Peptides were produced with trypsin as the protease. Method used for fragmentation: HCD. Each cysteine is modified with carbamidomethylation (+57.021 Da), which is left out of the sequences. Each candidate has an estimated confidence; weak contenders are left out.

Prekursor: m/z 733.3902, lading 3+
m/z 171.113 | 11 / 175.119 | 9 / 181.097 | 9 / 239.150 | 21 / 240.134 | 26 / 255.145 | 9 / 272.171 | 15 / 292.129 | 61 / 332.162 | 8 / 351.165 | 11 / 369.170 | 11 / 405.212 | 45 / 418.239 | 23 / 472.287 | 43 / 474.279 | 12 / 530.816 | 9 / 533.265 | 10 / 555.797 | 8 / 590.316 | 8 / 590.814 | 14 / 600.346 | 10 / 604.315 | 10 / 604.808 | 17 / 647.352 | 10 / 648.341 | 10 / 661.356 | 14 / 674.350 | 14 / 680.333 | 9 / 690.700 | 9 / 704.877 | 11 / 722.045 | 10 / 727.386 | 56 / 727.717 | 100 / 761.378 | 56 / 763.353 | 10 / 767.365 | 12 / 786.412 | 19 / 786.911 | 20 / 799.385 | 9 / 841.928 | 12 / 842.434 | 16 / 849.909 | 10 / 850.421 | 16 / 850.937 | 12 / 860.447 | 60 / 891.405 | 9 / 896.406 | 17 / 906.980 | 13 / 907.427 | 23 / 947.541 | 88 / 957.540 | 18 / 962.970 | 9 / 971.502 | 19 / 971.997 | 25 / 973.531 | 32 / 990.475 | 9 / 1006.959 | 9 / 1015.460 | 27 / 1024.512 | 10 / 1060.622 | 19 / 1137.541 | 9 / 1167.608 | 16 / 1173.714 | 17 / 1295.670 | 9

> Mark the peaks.
ion	m/z
y1	175.119
y2	272.171
y4	472.287
y6	674.350
y7	761.378
y8	860.447
y9	973.531
y10²⁺	555.797
y11	1167.608
y12	1295.670
y12²⁺	648.341
y13²⁺	704.877
y14²⁺	786.412
y16²⁺	906.980
y17²⁺	971.502
y18³⁺	690.700
y2-NH3	255.145
y8-H2O	842.434
y15-NH3²⁺	841.928
b2-H2O	239.150
b2-NH3	240.134
b10-H2O²⁺	604.315
b10-NH3²⁺	604.808
precursor-H2O³⁺	727.386
precursor-NH3³⁺	727.717
internal QY	292.129
internal LQY	405.212
y14²⁺+i	786.911
y17²⁺+i	971.997

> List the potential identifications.
QKELQYLQGHLVSSDLSPR - 99%